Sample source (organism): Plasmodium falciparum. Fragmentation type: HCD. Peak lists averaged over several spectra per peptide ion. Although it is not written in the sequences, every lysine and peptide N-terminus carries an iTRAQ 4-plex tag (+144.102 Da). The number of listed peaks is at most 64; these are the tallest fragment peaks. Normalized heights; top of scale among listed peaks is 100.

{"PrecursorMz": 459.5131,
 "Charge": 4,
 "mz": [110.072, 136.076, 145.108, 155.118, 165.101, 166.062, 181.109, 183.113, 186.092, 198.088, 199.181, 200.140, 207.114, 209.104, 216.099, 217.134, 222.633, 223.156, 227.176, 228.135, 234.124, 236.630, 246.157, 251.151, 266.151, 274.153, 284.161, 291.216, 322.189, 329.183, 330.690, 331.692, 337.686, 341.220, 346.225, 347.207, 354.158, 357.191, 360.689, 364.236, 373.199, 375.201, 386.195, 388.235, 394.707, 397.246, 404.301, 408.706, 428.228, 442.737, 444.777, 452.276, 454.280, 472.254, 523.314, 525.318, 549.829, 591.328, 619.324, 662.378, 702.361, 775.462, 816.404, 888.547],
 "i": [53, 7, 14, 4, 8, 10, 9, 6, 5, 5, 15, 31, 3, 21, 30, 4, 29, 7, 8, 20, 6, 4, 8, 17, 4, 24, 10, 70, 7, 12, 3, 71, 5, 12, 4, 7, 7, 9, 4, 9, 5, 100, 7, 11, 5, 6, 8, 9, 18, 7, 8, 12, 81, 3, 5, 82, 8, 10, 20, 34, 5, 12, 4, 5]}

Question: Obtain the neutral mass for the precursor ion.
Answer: 1834.023 Da. Working: subtract the proton mass 1.00728 from the m/z, then multiply by 4.

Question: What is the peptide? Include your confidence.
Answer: ETPFTNILIHAYK (confidence 99%)

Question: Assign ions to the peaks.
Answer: 375.201 b2 | 525.318 y3 | 454.280 y2 | 331.692 y4++ | 291.216 y1 | 110.072 imm. H | 662.378 y4 | 200.140 int(NI-CO) | 216.099 int(TN) | 274.153 b1 | 209.104 int(HA) | 228.135 int(NI) | 619.324 b4 | 251.151 int(IH) | 199.181 int(IL-CO) | 145.108 tag ion | 329.183 int(TNI) | 775.462 y5 | 341.220 int(NIL) | 388.235 y5++ | 591.328 a4 | 364.236 int(LIH) | 181.109 int(HA-CO) | 357.191 b2-H2O | 444.777 y6++ | 549.829 y8-NH3++ | 246.157 a1 | 227.176 int(IL) | 347.207 a2 | 223.156 int(IH-CO) | 322.189 int(IHA) | 136.076 imm. Y | 702.361 b5-H2O | 888.547 y6 | 198.088 int(TN-H2O) | 816.404 b6-H2O | 472.254 b3